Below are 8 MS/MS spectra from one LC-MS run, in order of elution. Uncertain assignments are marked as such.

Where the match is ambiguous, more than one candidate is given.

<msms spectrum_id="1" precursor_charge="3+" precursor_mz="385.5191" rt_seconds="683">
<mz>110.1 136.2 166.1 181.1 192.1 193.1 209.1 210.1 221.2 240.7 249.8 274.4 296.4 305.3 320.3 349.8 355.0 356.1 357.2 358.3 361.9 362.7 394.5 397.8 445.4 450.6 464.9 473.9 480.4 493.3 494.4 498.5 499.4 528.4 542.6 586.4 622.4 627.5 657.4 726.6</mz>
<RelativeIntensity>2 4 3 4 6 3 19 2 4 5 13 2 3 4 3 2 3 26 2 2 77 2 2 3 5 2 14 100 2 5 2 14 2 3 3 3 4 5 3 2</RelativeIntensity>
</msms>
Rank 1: AHGYVEHSVR [0.99]
Chemical formula: C50H75N17O15
Cleavages seen: 8 of 9
Stretches of unproven order: V9-R10
Fragment assignments: [(110.1, "imm H"), (136.2, "imm Y"), (209.1, "b_2"), (249.8, "y_4++"), (274.4, "y_2"), (356.1, "y_9-H2O+++"), (361.9, "y_9+++"), (397.8, "b_7++"), (445.4, "y_7++"), (464.9, "y_8-H2O++"), (473.9, "y_8++"), (480.4, "y_4-H2O"), (498.5, "y_4"), (499.4, "y_4 isotope"), (528.4, "b_5"), (542.6, "y_9++"), (627.5, "y_5"), (657.4, "b_6"), (726.6, "y_6")]

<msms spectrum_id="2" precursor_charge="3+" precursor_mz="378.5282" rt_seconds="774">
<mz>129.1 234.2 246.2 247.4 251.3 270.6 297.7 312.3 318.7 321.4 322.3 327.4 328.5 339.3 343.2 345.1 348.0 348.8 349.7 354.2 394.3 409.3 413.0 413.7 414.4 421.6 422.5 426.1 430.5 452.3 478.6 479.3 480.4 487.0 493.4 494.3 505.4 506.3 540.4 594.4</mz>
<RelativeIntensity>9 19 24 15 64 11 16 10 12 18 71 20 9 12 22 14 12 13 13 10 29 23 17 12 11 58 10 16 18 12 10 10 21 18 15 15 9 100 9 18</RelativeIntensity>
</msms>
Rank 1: [Carbamidomethyl]-LHGKTTYEK [0.40]; LHGK[Carbamidomethyl]TTYEK [0.25]; none of these [0.35]
Too few site-determining ions to place the modification firmly.
Fragment assignments under the best match: [(129.1, "y_1-H2O"), (270.6, "y_4++"), (297.7, "b_5++"), (321.4, "y_5++"), (322.3, "y_8+++"), (413.7, "y_7++"), (493.4, "b_4"), (540.4, "y_4"), (594.4, "b_5")]

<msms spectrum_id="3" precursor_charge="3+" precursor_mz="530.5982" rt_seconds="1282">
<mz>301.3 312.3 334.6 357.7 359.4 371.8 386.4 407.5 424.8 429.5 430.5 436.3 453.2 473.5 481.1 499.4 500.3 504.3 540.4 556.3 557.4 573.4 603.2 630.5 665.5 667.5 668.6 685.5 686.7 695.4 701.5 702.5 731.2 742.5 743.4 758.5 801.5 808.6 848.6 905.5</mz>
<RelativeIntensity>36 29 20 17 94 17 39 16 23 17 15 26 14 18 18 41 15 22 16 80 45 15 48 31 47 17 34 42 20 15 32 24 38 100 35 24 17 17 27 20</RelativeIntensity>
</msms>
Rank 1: RNDLGWYQQKPGK [0.99]
Chemical formula: C71H108N22O20
Cleavages seen: 7 of 12
Stretches of unproven order: R1-D3, P11-K13
Fragment assignments: [(301.3, "y_3"), (371.8, "b_6++"), (386.4, "b_3"), (424.8, "y_7++"), (429.5, "y_4"), (453.2, "b_7++"), (499.4, "b_4"), (500.3, "b_4 isotope"), (540.4, "y_5-NH3"), (556.3, "b_5"), (603.2, "y_10++"), (685.5, "y_6"), (686.7, "y_6 isotope"), (742.5, "b_6"), (743.4, "b_6 isotope"), (848.6, "y_7"), (905.5, "b_7")]

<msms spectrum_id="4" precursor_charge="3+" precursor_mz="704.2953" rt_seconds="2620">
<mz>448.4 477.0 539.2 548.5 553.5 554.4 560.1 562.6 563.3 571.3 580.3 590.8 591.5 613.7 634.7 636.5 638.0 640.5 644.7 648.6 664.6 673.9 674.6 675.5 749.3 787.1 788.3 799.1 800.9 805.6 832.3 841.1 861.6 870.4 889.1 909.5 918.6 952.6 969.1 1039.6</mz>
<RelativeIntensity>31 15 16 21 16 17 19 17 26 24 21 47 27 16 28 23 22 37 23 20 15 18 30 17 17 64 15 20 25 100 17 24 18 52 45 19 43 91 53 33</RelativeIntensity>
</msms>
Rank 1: SSTNEKDM[Oxidation]YSFLEDMGLK [0.99]
Chemical formula: C89H139N21O34S2
Cleavages seen: 8 of 17
Stretches of unproven order: E5-Y9, L12-E13, M15-K18
Fragment assignments: [(448.4, "y_4"), (477.0, "y_8++"), (563.3, "y_5"), (571.3, "b_10-H2O++"), (580.3, "b_10++"), (805.6, "y_7"), (832.3, "b_14++"), (861.6, "y_14++"), (889.1, "b_15-H2O++"), (909.5, "b_8 or y_15-H2O++"), (918.6, "y_15++"), (952.6, "y_8"), (969.1, "y_16++"), (1039.6, "y_9")]

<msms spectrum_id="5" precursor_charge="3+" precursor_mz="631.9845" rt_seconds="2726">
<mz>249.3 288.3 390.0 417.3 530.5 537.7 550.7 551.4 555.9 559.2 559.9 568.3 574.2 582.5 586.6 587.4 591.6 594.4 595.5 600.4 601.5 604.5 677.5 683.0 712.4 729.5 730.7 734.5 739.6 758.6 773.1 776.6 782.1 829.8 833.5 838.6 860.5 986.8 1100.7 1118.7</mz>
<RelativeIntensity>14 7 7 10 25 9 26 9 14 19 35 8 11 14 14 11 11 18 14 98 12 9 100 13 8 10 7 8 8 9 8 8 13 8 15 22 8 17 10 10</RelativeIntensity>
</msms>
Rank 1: SYNAQLVQLEAM[Oxidation]LRNK [0.25]; none of these [0.75]
Fragment assignments: [(417.3, "y_3"), (530.5, "y_4"), (559.9, "y_9++"), (574.2, "b_10++"), (600.4, "b_11-H2O++"), (677.5, "y_5"), (683.0, "b_12++"), (739.6, "b_13++"), (776.6, "b_7"), (860.5, "y_7-NH3"), (1100.7, "y_9-H2O"), (1118.7, "y_9")]

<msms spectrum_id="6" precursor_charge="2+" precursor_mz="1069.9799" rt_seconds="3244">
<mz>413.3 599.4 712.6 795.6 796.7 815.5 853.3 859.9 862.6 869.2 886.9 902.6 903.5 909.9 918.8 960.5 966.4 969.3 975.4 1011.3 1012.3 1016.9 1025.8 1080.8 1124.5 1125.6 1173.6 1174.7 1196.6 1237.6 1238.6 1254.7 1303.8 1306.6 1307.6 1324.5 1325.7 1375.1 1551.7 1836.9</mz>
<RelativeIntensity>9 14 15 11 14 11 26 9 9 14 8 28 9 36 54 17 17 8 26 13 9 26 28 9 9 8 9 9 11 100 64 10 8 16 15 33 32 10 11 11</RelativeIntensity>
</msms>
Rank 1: FGM[Oxidation]HFC[Carbamidomethyl]GGTLISPEWVLTA [0.99]
Chemical formula: C98H143N23O27S2
Cleavages seen: 8 of 18
Stretches of unproven order: F1-G7, G8-T9, P13-W15, L17-T18
Fragment assignments: [(815.5, "y_7"), (853.3, "b_7"), (869.2, "b_15++"), (902.6, "y_8"), (903.5, "y_8 isotope"), (918.8, "b_16++"), (1011.3, "b_9"), (1012.3, "b_9 isotope"), (1025.8, "b_18++"), (1124.5, "b_10"), (1237.6, "b_11"), (1238.6, "b_11 isotope"), (1306.6, "b_12-H2O"), (1307.6, "b_12-H2O isotope"), (1324.5, "b_12"), (1325.7, "b_12 isotope")]

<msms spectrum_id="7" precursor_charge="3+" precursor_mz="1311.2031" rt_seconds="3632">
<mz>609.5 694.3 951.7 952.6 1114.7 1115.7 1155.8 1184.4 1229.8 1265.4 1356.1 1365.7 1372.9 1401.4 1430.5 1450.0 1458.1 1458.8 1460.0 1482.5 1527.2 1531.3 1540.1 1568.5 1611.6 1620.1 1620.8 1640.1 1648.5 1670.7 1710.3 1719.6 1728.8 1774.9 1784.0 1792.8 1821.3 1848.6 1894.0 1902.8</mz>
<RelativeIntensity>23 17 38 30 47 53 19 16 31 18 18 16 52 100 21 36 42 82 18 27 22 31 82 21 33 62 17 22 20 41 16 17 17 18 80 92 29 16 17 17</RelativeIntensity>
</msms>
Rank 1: [Carbamidomethyl]-YQEDTC[Carbamidomethyl]YGDAGSAFAVHDLEEDTWYATGILSFDK [0.35]; none of these [0.65]
Fragment assignments: [(609.5, "y_5"), (694.3, "b_5"), (951.7, "y_9"), (1114.7, "y_10"), (1155.8, "y_20++"), (1458.1, "y_27++"), (1482.5, "b_25-H2O++"), (1540.1, "y_28++"), (1568.5, "b_27-H2O++"), (1620.1, "y_29++"), (1670.7, "y_30++"), (1774.9, "y_15"), (1792.8, "b_16")]

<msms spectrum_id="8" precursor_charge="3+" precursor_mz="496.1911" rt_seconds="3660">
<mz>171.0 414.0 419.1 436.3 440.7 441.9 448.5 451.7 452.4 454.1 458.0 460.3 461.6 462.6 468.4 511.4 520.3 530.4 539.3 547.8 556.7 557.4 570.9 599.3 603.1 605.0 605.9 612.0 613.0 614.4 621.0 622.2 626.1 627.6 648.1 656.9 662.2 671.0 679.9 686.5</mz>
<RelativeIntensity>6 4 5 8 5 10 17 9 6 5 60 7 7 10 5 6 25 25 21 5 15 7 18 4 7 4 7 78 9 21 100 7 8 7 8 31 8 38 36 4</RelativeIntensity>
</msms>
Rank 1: not identified

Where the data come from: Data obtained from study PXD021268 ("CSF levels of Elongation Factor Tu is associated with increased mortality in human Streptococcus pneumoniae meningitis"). Taxon: Homo sapiens. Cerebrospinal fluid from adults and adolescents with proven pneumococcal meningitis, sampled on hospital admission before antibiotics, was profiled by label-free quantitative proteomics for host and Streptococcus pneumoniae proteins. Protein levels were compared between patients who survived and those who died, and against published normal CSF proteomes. CSF protein normalised to 200 µg/ml, pelleted, RapiGest denaturation, DTT/iodoacetamide, trypsin digestion; nano RPLC C18 (60 or 180 min gradients) on LTQ Orbitrap Velos, positive mode, data-dependent Top20 CID. Recorded for this sample: material: cerebrospinal fluid; clinical group: pneumococcal meningitis; time: hospital admission, before antibiotics. The digest was prepared with trypsin. Precursor fragmentation: CID. Fragment m/z values are accurate only to about 0.5.